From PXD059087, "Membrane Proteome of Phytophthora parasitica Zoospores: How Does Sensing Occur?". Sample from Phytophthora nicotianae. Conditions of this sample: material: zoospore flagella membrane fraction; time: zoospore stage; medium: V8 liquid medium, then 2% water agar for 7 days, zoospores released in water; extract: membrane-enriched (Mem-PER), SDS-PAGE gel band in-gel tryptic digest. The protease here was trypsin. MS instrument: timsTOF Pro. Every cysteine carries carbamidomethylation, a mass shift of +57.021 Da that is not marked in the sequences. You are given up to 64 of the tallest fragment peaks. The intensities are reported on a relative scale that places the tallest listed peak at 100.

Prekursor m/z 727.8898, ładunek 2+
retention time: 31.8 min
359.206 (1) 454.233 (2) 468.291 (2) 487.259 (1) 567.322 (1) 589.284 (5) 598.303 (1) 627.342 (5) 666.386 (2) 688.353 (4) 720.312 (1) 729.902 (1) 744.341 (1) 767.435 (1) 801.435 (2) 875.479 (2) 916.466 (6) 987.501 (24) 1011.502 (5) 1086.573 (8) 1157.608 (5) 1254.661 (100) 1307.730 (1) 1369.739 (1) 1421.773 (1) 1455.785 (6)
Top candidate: SLPAVADLVTEN(+0.98)PK
P(correct): 75%
Alternative assignments: other [25%]
Precursor neutral mass: 1453.765 Da
Ion assignments:
359.206 (1)[unknown] 454.233 (2)[PAVAD internal] 468.291 (2)[unknown] 487.259 (1)[unknown] 567.322 (1)[unknown] 589.284 (5)[y5] 598.303 (1)[unknown] 627.342 (5)[unknown] 666.386 (2)[unknown] 688.353 (4)[y6] 720.312 (1)[unknown] 729.902 (1)[unknown] 744.341 (1)[unknown] 767.435 (1)[b8] 801.435 (2)[y7] 875.479 (2)[unknown] 916.466 (6)[y8] 987.501 (24)[y9] 1011.502 (5)[unknown] 1086.573 (8)[y10] 1157.608 (5)[y11] 1254.661 (100)[y12] 1307.730 (1)[unknown] 1369.739 (1)[unknown] 1421.773 (1)[unknown] 1455.785 (6)[unknown]